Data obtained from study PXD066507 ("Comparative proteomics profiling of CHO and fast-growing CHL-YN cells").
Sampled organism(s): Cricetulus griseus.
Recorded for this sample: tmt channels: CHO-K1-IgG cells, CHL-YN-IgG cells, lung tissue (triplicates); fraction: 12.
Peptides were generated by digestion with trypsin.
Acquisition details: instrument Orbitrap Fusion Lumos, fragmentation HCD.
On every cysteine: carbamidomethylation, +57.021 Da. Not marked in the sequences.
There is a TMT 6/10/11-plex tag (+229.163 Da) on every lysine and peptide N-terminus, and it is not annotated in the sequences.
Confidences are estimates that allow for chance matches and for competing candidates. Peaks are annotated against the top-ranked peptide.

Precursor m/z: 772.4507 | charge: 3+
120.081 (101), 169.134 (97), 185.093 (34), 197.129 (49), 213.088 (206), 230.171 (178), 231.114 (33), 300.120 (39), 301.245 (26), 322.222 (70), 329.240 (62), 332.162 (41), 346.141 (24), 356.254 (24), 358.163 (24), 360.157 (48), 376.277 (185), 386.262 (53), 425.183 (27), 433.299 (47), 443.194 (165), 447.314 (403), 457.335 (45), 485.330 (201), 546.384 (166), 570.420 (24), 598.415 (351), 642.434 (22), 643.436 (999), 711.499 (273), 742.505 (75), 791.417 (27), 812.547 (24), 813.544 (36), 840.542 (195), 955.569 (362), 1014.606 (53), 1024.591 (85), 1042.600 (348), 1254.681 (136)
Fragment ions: 120.081 [F immonium], 169.134 [VP-CO internal], 185.093 [SP internal], 197.129 [VP internal], 213.088 [PD internal], 230.171 [tag ion], 300.120 [DSP internal], 301.245 [a(1)], 322.222 [y(4)^2], 329.240 [b(1)], 358.163 [LED internal], 360.157 [PDF internal], 376.277 [y(1)], 386.262 [b(2)], 447.314 [y(2)], 457.335 [a(3)], 485.330 [b(3)], 546.384 [y(3)], 570.420 [a(4)], 598.415 [b(4)], 643.436 [y(4)], 711.499 [b(5)], 742.505 [y(5)], 812.547 [a(6)], 813.544 [y(6)], 840.542 [b(6)], 955.569 [b(7)], 1014.606 [a(8)], 1024.591 [b(8)-H2O], 1042.600 [b(8)], 1254.681 [b(10)]
Proposed peptide: VGVLLEDSPDFTAVPVAK
P(correct): 0.99
Mods: only the fixed ones; Formula: C101[13C]8H177N21[15N]2O31; Mass error: +4.9 ppm; Explained intensity: 92%; Cleavages seen: 15 of 17; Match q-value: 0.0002; Measured neutral mass: 2314.330 Da